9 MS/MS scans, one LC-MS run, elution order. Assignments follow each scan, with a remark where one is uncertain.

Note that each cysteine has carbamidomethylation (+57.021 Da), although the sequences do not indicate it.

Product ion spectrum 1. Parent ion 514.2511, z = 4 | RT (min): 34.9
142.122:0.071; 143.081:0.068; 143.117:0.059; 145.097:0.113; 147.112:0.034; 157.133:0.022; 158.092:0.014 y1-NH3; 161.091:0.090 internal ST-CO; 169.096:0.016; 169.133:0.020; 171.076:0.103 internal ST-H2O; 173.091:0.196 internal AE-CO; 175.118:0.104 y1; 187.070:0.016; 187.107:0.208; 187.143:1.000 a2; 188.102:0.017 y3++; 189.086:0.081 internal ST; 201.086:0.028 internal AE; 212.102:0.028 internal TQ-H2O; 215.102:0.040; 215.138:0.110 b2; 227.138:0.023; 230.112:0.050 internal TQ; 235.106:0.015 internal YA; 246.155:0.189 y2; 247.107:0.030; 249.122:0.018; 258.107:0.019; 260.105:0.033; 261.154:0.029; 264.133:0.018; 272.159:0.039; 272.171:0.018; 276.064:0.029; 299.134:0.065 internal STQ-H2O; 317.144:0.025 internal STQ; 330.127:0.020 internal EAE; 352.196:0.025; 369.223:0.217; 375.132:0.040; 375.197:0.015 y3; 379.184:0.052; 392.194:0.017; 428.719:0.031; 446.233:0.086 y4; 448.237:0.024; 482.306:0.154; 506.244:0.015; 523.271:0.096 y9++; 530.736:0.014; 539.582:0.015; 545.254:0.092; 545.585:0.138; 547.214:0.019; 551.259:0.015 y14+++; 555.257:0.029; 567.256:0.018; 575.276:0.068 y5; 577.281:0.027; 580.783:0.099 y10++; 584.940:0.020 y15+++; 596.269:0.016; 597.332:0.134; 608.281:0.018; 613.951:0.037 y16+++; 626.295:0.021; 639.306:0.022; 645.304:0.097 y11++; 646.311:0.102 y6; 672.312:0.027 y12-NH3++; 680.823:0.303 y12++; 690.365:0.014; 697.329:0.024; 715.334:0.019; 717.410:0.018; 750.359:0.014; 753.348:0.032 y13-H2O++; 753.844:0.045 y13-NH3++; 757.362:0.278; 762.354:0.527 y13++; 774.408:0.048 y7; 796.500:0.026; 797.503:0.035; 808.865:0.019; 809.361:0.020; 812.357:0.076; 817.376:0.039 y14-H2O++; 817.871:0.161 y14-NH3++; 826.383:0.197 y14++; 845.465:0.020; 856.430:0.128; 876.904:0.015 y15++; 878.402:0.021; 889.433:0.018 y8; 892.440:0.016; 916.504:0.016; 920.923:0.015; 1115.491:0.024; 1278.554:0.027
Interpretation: TISTQYAEDRDKAEAEAR
Probability correct: 99%
Precursor mass error: +2.0 ppm
Cleavages seen: 16 of 17
From protein: Myosin-9 (MYH9, A0A671YDP7)
Protein's organism: Sparus aurata
Precursor neutral mass: 2052.975 Da

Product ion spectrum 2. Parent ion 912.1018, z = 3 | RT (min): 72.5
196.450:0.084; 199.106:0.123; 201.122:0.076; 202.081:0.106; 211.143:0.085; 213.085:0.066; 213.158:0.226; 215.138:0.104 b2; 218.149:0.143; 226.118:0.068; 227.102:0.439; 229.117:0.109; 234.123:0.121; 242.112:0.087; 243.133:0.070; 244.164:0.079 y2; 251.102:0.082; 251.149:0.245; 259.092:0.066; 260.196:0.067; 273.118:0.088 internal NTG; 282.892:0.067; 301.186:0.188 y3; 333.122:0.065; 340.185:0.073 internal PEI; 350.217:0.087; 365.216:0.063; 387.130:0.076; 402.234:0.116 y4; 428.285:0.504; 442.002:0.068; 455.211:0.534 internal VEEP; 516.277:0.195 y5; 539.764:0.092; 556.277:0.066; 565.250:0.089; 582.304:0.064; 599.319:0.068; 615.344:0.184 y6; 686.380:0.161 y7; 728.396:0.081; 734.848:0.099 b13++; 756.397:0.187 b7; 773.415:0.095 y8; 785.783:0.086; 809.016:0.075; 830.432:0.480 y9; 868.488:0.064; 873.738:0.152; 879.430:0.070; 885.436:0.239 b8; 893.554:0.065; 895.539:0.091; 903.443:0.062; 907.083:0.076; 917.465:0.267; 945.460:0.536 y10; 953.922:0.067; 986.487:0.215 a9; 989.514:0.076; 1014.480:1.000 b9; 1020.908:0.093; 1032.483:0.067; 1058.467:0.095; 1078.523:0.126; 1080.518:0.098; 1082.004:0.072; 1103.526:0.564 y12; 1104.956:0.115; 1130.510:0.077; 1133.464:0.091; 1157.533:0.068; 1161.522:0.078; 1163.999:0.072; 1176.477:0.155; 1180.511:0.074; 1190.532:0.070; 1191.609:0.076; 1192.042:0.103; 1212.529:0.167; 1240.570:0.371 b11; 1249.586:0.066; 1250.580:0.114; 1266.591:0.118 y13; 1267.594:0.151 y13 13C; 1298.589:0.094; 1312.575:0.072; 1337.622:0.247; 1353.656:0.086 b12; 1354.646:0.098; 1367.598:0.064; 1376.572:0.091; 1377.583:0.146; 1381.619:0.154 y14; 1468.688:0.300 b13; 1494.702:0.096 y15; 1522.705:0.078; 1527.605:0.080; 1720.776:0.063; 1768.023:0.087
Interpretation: TIRDGNVEEPEIDYSADGSAVNTGPK
Probability correct: 99%
Precursor mass error: +3.9 ppm
Cleavages seen: 17 of 25
From protein: Phosducin-like (PDCL, A0A671XNN1)
Protein's organism: Sparus aurata
Precursor neutral mass: 2733.284 Da

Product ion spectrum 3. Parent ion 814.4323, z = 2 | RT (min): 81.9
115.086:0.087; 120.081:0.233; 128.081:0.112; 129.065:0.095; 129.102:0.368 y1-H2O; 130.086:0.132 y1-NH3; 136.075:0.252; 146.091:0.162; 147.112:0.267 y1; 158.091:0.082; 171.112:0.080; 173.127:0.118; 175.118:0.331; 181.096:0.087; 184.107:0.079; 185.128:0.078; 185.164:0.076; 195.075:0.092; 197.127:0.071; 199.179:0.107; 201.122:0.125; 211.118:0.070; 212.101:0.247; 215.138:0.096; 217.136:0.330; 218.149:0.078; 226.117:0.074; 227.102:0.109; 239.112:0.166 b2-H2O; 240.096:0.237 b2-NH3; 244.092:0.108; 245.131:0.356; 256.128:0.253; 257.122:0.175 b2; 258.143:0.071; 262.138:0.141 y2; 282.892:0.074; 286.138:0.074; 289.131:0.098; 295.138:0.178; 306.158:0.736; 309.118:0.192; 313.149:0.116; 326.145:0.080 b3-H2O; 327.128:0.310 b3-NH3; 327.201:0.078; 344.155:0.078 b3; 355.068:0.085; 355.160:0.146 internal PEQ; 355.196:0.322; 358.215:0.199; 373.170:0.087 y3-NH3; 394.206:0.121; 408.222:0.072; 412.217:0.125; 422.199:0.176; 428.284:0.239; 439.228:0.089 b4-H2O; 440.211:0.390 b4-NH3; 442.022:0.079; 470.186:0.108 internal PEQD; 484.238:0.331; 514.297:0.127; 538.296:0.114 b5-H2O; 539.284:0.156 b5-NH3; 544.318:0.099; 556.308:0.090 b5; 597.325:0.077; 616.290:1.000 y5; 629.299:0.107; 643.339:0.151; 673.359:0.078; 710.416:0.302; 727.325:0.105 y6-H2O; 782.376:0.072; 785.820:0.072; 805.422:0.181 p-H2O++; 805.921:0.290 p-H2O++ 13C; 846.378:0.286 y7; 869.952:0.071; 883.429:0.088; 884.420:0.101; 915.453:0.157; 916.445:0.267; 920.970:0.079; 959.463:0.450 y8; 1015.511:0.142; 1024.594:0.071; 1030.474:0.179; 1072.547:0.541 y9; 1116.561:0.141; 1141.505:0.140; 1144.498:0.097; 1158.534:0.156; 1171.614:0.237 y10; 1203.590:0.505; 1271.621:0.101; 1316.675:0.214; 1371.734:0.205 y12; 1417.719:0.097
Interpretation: QQSLVILTEPEQDK
Probability correct: 99%
Precursor mass error: +2.2 ppm
Cleavages seen: 9 of 13
From protein: Keratin 222 (KRT222, A0A671TPN9)
Protein's organism: Sparus aurata
Precursor neutral mass: 1626.850 Da

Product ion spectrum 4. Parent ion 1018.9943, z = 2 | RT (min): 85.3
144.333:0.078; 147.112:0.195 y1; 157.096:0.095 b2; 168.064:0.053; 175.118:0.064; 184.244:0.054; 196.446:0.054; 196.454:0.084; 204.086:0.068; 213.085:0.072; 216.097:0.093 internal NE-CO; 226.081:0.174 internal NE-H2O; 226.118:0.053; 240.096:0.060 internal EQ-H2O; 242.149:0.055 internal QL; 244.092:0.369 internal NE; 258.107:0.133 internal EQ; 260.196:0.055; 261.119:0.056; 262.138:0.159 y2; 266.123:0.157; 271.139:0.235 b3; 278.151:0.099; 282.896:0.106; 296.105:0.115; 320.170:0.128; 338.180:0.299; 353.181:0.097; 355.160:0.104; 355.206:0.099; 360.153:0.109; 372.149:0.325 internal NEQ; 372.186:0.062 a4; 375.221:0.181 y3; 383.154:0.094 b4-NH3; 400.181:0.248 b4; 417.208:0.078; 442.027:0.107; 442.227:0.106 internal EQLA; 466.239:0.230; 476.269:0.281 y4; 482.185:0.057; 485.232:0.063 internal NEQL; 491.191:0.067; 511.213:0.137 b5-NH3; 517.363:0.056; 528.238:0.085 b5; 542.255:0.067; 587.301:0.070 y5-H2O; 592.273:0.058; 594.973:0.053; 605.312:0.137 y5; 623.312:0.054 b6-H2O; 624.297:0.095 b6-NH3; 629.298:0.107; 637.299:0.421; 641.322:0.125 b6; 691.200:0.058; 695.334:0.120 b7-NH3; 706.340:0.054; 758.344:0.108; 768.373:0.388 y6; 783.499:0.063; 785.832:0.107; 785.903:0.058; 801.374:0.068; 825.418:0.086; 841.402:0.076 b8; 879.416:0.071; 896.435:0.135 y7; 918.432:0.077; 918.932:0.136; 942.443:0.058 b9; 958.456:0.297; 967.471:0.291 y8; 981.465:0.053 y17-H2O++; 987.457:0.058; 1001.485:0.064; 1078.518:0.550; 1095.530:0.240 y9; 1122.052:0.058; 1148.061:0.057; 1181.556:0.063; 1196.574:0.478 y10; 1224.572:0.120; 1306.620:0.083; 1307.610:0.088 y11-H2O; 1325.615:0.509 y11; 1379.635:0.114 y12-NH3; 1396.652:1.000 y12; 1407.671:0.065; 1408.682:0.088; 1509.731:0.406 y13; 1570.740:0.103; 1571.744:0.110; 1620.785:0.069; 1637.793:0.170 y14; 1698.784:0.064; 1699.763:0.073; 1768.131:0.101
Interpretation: GVNEQLAETQAQYETLDK
Probability correct: 99%
Precursor mass error: +2.1 ppm
Cleavages seen: 16 of 17
From protein: Neurabin-1 (ppp1r9ala, A0A671YJA8)
Protein's organism: Sparus aurata
Precursor neutral mass: 2035.974 Da

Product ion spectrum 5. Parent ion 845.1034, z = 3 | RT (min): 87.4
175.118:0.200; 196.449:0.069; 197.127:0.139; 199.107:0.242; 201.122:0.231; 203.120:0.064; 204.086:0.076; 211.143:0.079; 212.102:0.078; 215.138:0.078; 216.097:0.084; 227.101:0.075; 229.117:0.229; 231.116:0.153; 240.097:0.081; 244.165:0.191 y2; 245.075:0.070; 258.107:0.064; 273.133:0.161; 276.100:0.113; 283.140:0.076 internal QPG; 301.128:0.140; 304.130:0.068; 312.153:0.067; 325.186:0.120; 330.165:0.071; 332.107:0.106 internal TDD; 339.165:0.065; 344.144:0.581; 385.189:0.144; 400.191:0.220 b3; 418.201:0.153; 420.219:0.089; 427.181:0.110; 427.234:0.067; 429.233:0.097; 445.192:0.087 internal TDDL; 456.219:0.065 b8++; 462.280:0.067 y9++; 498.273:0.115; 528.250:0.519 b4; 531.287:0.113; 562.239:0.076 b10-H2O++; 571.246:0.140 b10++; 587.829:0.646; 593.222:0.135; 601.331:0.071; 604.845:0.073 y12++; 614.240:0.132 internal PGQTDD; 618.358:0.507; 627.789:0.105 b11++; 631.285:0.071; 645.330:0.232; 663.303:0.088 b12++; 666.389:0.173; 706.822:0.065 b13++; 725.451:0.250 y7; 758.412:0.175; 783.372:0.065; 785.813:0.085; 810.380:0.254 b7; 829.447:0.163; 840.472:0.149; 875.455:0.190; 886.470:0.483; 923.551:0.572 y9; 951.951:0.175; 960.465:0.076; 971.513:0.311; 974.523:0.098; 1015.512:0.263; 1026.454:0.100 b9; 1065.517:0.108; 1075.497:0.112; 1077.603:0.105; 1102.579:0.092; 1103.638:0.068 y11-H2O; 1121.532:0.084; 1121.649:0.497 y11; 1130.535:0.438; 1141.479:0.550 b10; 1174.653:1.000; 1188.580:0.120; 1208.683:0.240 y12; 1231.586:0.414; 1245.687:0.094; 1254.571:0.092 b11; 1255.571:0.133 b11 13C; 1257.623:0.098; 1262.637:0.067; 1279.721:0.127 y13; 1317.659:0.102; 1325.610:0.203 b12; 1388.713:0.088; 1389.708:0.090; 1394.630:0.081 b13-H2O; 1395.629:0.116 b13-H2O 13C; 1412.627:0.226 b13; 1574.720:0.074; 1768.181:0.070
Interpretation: RQDQPGQTDDLASPTPTPLASLPK
Probability correct: 99%
Precursor mass error: +2.5 ppm
Cleavages seen: 12 of 23
From protein: Tetratricopeptide repeat protein 27 (TTC27, A0A671V743)
Protein's organism: Sparus aurata
Precursor neutral mass: 2532.288 Da
Likely also present: IDDLTDEGALNINER, 2+, precursor 844.41. Ions: y1 = 175.118, b2 = 229.117, b3 = 344.144, y3 = 418.201, y4 = 531.287, y5 = 645.330, y6 = 758.412, y7 = 829.447, y8 = 886.470, y9 = 1015.512, y10 = 1130.535, y11 = 1231.586, y14 = 1574.720

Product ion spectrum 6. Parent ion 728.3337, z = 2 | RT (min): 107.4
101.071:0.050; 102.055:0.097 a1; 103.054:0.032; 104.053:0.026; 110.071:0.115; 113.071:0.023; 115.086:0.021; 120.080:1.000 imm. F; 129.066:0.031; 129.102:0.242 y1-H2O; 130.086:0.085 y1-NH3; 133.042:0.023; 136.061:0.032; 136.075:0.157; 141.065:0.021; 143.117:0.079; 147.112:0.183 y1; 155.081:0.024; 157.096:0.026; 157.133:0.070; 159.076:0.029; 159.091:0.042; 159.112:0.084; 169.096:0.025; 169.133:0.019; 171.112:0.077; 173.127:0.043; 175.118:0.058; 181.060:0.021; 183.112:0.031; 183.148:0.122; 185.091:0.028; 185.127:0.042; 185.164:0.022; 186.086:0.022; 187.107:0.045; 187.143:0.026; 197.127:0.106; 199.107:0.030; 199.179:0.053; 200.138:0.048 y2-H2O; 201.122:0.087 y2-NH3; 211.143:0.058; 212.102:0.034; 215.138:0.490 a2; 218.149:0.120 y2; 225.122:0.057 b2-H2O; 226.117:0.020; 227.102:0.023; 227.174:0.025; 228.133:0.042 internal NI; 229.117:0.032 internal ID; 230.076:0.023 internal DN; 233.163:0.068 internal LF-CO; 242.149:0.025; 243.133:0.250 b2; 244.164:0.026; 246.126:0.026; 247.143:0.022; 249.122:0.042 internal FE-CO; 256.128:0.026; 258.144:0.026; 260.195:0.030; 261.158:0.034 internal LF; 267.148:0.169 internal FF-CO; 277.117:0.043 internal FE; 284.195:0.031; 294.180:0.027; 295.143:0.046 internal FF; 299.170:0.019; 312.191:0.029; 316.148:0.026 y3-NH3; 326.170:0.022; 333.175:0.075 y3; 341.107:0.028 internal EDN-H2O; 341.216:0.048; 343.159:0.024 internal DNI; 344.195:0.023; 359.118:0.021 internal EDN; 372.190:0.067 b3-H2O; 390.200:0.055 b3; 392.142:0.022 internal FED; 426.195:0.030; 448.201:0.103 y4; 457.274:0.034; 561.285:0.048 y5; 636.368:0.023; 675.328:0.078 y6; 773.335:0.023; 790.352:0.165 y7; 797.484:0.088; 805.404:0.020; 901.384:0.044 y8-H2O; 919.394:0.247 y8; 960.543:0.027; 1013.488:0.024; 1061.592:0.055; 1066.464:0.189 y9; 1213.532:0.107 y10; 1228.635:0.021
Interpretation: ELFFEDNIDDAK
Probability correct: 99%
Precursor mass error: -2.5 ppm
Cleavages seen: 10 of 11
From protein: poly(A)-specific ribonuclease (CNOT8, A0A671TTC9)
Protein's organism: Sparus aurata
Precursor neutral mass: 1454.653 Da

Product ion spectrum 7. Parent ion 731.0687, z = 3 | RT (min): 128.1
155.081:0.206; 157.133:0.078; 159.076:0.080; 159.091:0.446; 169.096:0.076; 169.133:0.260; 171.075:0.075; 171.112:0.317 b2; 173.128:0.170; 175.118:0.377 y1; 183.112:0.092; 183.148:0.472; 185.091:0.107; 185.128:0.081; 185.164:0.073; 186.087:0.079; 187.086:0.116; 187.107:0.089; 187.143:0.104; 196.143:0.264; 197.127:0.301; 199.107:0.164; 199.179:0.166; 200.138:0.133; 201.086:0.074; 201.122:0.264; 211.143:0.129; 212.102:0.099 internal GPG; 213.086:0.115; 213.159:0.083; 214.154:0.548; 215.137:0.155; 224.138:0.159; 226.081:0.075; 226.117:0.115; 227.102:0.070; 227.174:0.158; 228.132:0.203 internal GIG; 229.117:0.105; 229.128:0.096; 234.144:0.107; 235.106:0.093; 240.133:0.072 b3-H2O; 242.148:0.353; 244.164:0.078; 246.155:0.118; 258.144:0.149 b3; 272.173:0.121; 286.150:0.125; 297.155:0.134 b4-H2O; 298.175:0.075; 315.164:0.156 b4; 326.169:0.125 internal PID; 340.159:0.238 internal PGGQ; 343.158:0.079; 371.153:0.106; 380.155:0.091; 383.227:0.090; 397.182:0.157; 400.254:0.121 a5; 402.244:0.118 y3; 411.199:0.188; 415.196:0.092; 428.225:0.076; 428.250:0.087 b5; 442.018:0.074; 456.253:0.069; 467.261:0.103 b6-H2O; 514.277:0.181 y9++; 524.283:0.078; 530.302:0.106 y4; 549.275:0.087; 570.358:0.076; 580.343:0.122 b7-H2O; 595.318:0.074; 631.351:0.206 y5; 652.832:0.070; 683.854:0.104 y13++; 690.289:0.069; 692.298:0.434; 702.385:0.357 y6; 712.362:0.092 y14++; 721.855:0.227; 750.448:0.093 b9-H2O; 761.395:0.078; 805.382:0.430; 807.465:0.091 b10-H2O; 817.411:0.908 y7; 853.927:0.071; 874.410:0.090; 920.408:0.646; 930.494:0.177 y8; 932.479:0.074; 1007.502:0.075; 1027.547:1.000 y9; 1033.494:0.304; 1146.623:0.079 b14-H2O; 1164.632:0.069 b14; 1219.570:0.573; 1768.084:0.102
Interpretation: GLSGIGLGLGPGGQPIDATQLNR
Probability correct: 99%
Precursor mass error: +3.9 ppm
Cleavages seen: 14 of 22
From protein: Heterogeneous nuclear ribonucleoprotein M (HNRNPM, A0A671YYM3)
Protein's organism: Sparus aurata
Precursor neutral mass: 2190.184 Da

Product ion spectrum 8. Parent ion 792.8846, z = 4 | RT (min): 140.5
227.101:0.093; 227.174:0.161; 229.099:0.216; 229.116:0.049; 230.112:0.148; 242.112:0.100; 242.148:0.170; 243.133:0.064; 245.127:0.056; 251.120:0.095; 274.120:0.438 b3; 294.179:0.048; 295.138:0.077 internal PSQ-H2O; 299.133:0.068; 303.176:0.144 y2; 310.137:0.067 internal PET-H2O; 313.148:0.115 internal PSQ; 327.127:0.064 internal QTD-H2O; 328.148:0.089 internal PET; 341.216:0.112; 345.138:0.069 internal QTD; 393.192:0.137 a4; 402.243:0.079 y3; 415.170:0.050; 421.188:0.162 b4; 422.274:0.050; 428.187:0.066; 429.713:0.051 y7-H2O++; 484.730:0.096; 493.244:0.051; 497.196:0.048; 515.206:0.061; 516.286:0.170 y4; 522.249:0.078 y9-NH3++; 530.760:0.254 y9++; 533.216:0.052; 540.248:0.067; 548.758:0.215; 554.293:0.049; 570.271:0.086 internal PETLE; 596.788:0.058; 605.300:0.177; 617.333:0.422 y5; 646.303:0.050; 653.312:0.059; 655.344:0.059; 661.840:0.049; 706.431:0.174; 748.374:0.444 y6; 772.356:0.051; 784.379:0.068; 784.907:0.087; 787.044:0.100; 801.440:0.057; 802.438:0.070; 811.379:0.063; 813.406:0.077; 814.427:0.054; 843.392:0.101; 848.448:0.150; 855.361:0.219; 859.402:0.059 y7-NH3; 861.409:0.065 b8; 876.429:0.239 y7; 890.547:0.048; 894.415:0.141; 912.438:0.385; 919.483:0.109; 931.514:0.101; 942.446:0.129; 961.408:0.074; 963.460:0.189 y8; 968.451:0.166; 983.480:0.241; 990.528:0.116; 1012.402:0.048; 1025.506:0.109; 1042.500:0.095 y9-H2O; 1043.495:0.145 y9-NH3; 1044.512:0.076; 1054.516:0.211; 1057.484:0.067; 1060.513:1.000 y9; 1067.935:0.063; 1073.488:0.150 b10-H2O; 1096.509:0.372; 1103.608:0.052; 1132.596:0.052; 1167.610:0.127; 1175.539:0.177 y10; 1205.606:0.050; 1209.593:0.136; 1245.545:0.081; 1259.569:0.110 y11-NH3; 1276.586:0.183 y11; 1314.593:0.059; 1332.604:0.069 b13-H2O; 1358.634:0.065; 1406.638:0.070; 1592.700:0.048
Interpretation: AAMFPETLETGTTILSTQTDPSQMTNVQR
Probability correct: 90%
Precursor mass error: -0.7 ppm
Cleavages seen: 13 of 28
From protein: Junction plakoglobin a (JUP, A0A671TTF4)
Protein's organism: Sparus aurata
Precursor neutral mass: 3167.509 Da

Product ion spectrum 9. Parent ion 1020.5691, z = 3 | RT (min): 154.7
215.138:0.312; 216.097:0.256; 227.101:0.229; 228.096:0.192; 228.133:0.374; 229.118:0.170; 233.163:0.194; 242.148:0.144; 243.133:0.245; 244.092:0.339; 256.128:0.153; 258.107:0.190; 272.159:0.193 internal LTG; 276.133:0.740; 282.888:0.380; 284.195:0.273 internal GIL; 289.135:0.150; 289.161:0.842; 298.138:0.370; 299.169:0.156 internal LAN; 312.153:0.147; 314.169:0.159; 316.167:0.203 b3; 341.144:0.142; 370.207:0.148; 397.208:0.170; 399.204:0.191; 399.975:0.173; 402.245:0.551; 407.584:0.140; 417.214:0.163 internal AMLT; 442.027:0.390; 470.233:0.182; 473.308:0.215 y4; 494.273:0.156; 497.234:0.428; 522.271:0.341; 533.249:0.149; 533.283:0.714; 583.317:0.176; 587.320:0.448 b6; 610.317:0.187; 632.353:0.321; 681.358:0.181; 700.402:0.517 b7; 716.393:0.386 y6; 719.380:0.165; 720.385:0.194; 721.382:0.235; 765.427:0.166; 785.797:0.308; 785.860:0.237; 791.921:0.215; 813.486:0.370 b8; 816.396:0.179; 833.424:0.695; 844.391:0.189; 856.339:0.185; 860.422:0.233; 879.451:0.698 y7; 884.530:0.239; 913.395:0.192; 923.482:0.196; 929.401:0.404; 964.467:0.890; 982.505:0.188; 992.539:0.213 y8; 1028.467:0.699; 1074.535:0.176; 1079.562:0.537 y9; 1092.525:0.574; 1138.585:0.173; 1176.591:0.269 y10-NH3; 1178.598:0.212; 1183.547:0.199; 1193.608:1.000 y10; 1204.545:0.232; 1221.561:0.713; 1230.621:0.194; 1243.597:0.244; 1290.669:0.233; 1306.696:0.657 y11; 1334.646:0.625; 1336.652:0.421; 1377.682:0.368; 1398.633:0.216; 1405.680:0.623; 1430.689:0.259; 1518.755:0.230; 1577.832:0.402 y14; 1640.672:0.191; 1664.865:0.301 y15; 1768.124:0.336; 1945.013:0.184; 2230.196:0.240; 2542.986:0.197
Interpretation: LAMLTGILLANGNISASILNSLYNENLVK
Probability correct: 80%
Close rivals: LAMTLGILLANGNISASILNSLYNENLVK, 5%
Two adjacent residues could be the other way round.
Precursor neutral mass: 3058.685 Da

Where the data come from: Species of origin: Sparus aurata. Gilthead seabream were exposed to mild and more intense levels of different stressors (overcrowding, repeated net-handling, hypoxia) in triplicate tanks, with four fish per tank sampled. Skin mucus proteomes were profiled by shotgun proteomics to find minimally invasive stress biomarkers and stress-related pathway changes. Sample conditions: material: skin mucus; treatment: hypoxia. The peptides come from proteins digested with trypsin. Instrument | Q Exactive.